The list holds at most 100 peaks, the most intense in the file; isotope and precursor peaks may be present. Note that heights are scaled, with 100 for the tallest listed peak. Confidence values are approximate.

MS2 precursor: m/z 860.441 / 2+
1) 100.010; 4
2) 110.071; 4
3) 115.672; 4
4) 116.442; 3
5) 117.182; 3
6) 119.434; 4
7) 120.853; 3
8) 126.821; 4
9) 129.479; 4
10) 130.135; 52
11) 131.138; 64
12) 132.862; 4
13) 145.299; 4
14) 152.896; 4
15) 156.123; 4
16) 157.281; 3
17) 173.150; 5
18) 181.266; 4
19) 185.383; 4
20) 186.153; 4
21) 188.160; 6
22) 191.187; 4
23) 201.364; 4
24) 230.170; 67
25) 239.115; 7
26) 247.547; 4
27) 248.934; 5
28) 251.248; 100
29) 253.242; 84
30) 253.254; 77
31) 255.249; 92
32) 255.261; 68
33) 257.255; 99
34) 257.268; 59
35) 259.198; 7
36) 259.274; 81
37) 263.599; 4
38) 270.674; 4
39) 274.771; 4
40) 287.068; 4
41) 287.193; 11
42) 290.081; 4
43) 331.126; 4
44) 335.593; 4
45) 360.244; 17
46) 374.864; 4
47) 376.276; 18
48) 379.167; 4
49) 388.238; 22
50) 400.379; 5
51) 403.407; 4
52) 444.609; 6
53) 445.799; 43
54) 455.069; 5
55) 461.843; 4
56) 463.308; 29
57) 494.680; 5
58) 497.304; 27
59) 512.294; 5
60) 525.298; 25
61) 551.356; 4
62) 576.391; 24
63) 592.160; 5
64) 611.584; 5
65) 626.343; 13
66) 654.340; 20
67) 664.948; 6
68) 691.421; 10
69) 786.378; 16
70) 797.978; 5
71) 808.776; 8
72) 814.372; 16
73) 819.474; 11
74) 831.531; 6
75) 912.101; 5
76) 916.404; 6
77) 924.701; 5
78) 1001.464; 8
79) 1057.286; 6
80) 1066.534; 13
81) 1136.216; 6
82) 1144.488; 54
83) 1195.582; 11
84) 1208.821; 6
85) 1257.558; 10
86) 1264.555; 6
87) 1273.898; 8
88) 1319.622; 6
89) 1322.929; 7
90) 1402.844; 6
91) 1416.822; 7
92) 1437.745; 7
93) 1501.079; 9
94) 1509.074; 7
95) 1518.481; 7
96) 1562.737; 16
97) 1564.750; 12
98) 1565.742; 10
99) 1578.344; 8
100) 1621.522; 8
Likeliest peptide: (+229.16)-GTHEC(+57.02)SQDISK(+229.16)
Confidence: confident
Formula: C65[13C]8H120N18[15N]2O25S
Monoisotopic mass: 1718.8663 Da
Intensity explained: 33%
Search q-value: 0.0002
Source protein: Vitellogenin domain-containing protein (MGAL_10B076141, A0A8B6HLJ4)
Location: 229-239
Organism: Mytilus galloprovincialis
Observed mass: 1718.867 Da
Stretches of unproven order: none
Matched peaks: 110.071 imm H, 130.135 tag reporter, 131.138 tag reporter, 230.170 intact tag, 259.198 a1, 287.193 b1, 331.126 int. SQD, 360.244 a2, 376.276 y1, 388.238 b2, 463.308 y2, 497.304 a3, 525.298 b3, 576.391 y3, 626.343 a4, 654.340 b4, 691.421 y4, 786.378 a5, 814.372 b5, 819.474 y5, 1066.534 y7, 1144.488 b8, 1195.582 y8

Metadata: Organism: Mytilus galloprovincialis. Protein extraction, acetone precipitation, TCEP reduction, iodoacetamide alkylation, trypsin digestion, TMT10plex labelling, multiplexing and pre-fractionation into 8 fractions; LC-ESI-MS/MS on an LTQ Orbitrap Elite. Sample details: material: oocytes; multiplexed conditions: seawater control, DMSO 1.5 M, ethylene glycol 1.5 M, each cryoprotectant with flash freezing or monitored slow freezing; fraction: 5. The peptides result from digestion with trypsin. The instrument used was LTQ Orbitrap Elite.